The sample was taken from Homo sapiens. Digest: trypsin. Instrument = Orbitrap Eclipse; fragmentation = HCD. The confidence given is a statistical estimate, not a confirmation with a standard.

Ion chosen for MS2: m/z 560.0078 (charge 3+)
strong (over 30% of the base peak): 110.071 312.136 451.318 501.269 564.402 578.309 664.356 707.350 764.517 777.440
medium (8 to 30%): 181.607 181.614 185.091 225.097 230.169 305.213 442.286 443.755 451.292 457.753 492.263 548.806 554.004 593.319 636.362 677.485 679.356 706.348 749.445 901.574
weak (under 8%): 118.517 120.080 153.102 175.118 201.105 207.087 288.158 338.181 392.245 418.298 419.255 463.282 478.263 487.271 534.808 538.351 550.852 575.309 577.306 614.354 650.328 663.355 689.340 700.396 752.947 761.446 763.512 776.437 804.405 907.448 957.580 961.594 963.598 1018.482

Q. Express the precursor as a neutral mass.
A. First m/z − 1.00728, then × 3: 1677.002 Da.

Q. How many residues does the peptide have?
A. 10 residues in total.

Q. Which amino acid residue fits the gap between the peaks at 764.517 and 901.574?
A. The two peaks differ by 137.057; this matches histidine (H), residue mass 137.059.

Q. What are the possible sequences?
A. (+304.21)-NSSALHSLLK(+304.21)
Chance of being right: 99%
Other contenders: none close

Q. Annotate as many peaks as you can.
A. 110.071 is H immonium; 207.087 is internal HS-H2O; 225.097 is internal HS; 305.213 is intact tag; 338.181 is internal LHS; 419.255 is b1; 442.286 is y5-H2O²⁺; 451.292 is y5²⁺; 451.318 is y1; 457.753 is b6²⁺; 492.263 is b7-H2O²⁺; 501.269 is b7²⁺; 548.806 is b8-H2O²⁺; 554.004 is prec-H2O³⁺; 564.402 is y2; 575.309 is b3-H2O; 593.319 is b3; 614.354 is b9²⁺; 636.362 is a4; 664.356 is b4; 677.485 is y3; 749.445 is a5; 764.517 is y4; 777.440 is b5; 901.574 is y5

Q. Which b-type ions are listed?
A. b1, b3, b4, b5, b6, b7 and b9.